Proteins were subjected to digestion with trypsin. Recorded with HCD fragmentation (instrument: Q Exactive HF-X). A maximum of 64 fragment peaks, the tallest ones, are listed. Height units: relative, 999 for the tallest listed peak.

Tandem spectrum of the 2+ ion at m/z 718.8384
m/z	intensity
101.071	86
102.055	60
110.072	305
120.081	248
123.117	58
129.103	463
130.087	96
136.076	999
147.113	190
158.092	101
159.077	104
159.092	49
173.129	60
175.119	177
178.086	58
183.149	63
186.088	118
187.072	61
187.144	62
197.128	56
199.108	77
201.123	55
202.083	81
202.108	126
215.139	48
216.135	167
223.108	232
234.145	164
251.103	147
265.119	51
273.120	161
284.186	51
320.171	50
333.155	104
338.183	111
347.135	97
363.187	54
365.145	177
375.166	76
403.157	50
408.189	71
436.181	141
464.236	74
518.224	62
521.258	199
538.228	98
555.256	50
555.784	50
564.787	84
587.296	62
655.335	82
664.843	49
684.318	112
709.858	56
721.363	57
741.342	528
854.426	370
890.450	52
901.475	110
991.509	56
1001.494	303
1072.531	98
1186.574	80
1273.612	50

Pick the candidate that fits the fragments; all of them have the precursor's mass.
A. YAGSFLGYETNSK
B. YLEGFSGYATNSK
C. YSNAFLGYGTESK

Chosen: C (YSNAFLGYGTESK). Matches (b and y ions) = 4 for A, 3 for B and 15 for C.

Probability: 0.99
Labelled peaks: imm(E) at 102.06; imm(F) at 120.08; y(1)-H2O at 129.10; y(1)-NH3 at 130.09; imm(Y) at 136.08; y(1) at 147.11; NA-CO internal at 158.09; GT internal at 159.08; NA internal at 186.09; SN internal at 202.08; y(2)-H2O at 216.14; a(2) at 223.11; y(2) at 234.15; b(2) at 251.10; SNA internal at 273.12; NAF internal at 333.16; b(3)-H2O at 347.14; y(3) at 363.19; b(3) at 365.15; a(4) at 408.19; b(4) at 436.18; y(4) at 464.24; y(5) at 521.26; y(6) at 684.32; y(7) at 741.34; y(8) at 854.43; y(9) at 1001.49; y(10) at 1072.53; y(11) at 1186.57; y(12) at 1273.61